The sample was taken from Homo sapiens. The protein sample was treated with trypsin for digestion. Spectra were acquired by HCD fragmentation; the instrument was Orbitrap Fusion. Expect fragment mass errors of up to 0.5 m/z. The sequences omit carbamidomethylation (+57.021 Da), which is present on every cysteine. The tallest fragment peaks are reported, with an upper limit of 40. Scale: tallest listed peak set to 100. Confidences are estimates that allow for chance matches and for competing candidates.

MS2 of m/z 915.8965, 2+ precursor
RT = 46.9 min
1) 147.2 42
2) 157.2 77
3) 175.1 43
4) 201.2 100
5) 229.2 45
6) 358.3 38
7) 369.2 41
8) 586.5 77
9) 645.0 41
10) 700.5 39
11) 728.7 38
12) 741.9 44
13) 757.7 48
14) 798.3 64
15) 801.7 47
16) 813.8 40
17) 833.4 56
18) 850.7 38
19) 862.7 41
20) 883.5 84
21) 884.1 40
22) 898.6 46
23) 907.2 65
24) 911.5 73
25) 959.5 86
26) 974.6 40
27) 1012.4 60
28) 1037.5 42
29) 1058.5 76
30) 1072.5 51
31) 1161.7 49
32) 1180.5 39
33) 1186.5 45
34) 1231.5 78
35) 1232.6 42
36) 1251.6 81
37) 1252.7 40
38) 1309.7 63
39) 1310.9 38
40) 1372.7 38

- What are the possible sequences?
    DIEDGDKFICNDDFK [0.99]

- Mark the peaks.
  {"y1": 147.2, "y6": 798.3, "y7": 911.5, "y8": 1058.5, "y9": 1186.5, "b2": 229.2, "b3": 358.3, "a2": 201.2, "precursor-H2O++": 907.2}

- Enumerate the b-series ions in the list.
  b2 and b3.

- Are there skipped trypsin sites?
  After K7; 1 in total.

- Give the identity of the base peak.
  The peak at m/z 201.2 comes from a2, that is, the first 2 residues (DI), charge 1+, minus CO.